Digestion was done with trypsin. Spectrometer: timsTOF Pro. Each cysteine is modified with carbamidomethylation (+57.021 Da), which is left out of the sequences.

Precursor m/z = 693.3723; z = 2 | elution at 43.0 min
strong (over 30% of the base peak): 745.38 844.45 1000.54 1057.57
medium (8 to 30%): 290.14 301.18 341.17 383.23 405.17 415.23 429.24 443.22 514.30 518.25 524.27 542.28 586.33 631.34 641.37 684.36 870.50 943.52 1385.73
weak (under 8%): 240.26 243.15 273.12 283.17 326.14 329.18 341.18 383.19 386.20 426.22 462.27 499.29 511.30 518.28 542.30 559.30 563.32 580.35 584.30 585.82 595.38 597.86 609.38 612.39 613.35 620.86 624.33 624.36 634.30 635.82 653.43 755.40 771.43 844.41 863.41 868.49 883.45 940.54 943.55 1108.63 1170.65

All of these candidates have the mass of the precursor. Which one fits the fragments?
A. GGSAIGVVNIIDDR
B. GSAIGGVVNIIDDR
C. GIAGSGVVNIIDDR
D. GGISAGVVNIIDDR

Option: B; peptide: GSAIGGVVNIIDDR. b and y ion matches: 15 for A, 18 for B, 14 for C and 14 for D.

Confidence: near certain, 99%
Annotation: 273.12 y2-17 | 290.14 y2 | 301.18 a4 | 329.18 b4 | 386.20 b5 | 405.17 y3 | 443.22 b6 | 514.30 a7 | 518.25 y4 | 524.27 b7-18 | 542.30 b7 | 585.82 y11^2 | 631.34 y5 | 641.37 b8 | 684.36 precursor-18^2 | 745.38 y6 | 755.40 b9 | 844.45 y7 | 868.49 b10 | 943.52 y8 | 1000.54 y9 | 1057.57 y10 | 1170.65 y11 | 1385.73 precursor